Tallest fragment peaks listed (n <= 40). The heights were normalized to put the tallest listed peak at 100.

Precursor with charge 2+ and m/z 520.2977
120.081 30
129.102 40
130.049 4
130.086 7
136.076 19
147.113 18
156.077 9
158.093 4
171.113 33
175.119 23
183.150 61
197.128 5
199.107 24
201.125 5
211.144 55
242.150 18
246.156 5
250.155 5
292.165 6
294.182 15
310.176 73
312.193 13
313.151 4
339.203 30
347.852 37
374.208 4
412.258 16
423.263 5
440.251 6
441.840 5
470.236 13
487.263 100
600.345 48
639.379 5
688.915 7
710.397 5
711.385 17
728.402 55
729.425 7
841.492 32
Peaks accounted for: 175.119 [y(1)+], 246.156 [y(2)+], 487.263 [y(5)+], 600.345 [y(6)+], 728.402 [y(7)+], 841.492 [y(8)+], 199.107 [b(2)+], 312.193 [b(3)+], 440.251 [b(4)+], 158.093 [y(1)-NH3+], 470.236 [y(5)-NH3+], 292.165 [y(6)-NH3++], 710.397 [y(7)-H2O+], 711.385 [y(7)-NH3+], 294.182 [b(3)-H2O+], 171.113 [a(2)+], 412.258 [a(4)+], 183.150 [internal-PL-CO], 211.144 [internal-PL], 242.150 [internal-LQ], 313.151 [internal-PSGA], 339.203 [internal-PLQ]
Call: TPLQLPSGAR (prob. 0.99)
Mods: none
Molecular formula: C45H78N14O14
Calculated mass: 1038.5822 Da
Precursor mass error: -1.3 ppm
Intensity explained: 67%
Bonds covered: 6 of 9
Residues whose order the peaks leave open: T1-P2, P6-G8

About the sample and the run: Origin (species): Arabidopsis thaliana. The sample: material: seedlings; time: 10 days growth; medium: liquid half-strength Murashige and Skoog with 1% sucrose; extract: microsomal fraction, anti-GFP immunoprecipitation. Digestion of the proteins employed trypsin. Instrument used: Q Exactive HF. Fragmentation used: HCD.